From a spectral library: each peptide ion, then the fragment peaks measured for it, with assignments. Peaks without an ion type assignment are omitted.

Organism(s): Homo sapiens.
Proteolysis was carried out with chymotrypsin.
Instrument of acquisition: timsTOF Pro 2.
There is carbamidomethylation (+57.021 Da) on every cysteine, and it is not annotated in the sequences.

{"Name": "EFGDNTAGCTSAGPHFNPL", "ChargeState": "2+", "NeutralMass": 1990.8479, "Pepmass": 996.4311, "x": [563.231, 646.260, 664.281, 724.391, 735.310, 781.404, 852.441, 858.381, 858.884, 882.355, 934.330, 987.420, 987.915, 988.419, 1040.507], "I": [23, 43, 22, 54, 41, 98, 40, 61, 75, 24, 24, 27, 74, 100, 43], "annotation": ["b(5)", "b(6)-H2O", "b(6)", "y(6)", "b(7)", "y(7)", "y(8)", "y(17)++", "y(17)++ isotope", "b(17)++", "b(9)-H2O", "precursor-H2O++", "precursor-NH3++", "precursor-NH3++ isotope", "y(10)"]}
Confidence: 99%

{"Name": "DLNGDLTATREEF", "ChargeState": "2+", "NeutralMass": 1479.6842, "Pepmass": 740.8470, "x": [498.205, 569.795, 626.818, 628.316, 681.335, 731.858, 732.341, 732.360, 752.367, 853.409, 966.486, 1081.507, 1138.507], "I": [21, 9, 10, 28, 42, 10, 9, 15, 25, 100, 24, 13, 12], "annotation": ["b(5)-NH3", "y(10)++", "y(11)++", "b(6)", "y(5)", "precursor-H2O++", "precursor-NH3++", "precursor-H2O++ isotope", "y(6)", "y(7)", "y(8)", "y(9)", "y(10)"]}
Confidence: 99%